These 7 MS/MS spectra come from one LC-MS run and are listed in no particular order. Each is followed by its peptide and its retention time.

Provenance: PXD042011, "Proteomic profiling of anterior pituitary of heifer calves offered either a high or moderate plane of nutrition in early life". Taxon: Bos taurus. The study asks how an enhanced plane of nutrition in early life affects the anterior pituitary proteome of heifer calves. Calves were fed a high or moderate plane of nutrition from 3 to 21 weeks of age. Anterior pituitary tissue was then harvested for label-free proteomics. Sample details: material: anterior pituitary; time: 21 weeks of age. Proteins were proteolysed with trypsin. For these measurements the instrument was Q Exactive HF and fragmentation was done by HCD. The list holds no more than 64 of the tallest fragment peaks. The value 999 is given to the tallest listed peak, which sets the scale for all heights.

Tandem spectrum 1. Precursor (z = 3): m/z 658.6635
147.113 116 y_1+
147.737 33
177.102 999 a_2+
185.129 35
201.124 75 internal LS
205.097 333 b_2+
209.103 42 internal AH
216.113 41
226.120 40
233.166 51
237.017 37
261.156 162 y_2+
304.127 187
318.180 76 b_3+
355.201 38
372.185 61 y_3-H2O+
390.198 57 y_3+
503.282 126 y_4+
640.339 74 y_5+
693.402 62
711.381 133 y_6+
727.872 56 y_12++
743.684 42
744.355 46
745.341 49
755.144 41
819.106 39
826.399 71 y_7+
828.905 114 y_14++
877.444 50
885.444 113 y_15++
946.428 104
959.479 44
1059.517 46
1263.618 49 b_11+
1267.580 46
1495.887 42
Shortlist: {"GFLSDLRDMLDAHLENK": "99%"}
Eluted at 96.6 min

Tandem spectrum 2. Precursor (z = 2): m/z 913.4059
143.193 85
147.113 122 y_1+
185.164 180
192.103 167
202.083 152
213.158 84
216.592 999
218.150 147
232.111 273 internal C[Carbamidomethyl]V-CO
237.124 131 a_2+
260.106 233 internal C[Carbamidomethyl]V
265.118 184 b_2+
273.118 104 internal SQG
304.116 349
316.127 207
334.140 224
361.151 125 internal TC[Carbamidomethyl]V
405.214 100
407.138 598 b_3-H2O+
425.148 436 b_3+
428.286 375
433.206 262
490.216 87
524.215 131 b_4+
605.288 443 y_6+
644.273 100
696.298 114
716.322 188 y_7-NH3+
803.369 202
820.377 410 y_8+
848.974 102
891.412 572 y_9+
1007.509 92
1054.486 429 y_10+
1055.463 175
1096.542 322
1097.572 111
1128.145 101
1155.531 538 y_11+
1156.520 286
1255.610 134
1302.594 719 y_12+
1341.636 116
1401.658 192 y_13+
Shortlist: {"YTC[Carbamidomethyl]VFTYASQGGTNEK": "99%"}
Eluted at 43.1 min

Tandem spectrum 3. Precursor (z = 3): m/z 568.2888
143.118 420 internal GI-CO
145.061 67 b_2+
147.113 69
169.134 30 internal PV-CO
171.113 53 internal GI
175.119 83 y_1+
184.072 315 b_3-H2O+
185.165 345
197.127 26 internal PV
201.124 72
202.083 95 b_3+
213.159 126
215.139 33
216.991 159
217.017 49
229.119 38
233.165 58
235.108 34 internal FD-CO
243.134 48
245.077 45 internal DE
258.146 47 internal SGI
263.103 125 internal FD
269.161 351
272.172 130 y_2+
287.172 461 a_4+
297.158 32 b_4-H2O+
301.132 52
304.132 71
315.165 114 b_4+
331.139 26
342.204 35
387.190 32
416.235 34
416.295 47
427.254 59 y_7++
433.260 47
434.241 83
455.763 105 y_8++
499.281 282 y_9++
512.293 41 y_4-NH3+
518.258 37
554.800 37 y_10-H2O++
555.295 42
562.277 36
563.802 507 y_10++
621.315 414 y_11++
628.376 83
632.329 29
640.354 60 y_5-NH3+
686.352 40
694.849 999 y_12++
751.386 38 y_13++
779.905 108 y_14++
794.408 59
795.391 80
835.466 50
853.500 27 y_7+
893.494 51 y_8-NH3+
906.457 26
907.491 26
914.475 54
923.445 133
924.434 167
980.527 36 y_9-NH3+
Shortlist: {"GSGIFDESGPVQTRPR": "99%"}
Eluted at 36.7 min

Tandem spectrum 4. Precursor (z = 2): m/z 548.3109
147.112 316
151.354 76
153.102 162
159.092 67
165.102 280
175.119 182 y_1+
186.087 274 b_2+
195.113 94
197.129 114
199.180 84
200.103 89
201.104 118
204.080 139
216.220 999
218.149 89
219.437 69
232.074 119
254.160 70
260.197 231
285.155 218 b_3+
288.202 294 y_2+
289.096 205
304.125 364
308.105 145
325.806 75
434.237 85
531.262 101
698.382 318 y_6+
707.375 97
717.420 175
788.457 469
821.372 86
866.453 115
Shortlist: {"GQVIPTPDIR": "99%"}
Eluted at 47.1 min

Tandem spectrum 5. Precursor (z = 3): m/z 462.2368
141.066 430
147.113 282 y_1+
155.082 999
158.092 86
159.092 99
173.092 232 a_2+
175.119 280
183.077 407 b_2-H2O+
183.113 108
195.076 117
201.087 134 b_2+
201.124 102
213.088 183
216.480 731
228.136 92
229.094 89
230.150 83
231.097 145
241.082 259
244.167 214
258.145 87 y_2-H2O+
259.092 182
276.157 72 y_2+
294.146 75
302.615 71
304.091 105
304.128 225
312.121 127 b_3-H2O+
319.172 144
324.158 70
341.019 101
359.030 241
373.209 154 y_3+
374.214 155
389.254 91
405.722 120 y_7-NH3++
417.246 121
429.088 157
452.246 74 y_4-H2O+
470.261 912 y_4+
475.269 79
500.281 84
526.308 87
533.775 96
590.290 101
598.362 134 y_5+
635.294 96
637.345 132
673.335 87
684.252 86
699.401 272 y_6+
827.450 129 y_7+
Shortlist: {"EAEEVQTKPPEK": "99%"}
Eluted at 13.8 min

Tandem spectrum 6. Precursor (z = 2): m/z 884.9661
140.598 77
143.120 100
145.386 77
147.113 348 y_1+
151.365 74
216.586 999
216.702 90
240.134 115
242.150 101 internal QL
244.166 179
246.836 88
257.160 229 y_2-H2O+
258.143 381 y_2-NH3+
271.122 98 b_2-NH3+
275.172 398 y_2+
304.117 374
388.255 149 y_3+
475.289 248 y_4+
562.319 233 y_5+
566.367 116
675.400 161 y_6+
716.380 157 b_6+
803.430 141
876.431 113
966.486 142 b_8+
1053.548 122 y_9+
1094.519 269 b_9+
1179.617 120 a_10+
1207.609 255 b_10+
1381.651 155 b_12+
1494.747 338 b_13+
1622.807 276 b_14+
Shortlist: {"MRVESLSYQLSSLQK": "99%"}
Eluted at 56.9 min

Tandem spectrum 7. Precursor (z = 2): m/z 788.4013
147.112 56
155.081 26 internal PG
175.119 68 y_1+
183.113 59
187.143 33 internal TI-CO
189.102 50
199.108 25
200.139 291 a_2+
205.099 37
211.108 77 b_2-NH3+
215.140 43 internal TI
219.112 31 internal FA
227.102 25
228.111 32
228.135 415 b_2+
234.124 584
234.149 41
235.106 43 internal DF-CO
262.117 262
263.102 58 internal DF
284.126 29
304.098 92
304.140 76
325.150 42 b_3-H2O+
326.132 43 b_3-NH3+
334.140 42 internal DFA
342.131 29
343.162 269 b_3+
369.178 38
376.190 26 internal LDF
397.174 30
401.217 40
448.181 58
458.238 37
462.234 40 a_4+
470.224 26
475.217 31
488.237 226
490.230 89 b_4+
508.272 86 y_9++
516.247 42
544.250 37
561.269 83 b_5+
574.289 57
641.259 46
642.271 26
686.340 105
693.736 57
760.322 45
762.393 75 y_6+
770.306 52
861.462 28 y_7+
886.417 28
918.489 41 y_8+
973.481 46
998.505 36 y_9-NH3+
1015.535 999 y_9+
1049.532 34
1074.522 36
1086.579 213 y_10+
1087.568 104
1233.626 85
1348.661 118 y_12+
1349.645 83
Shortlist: {"NLDFAPGVNMQTIR": "99%"}
Eluted at 68.3 min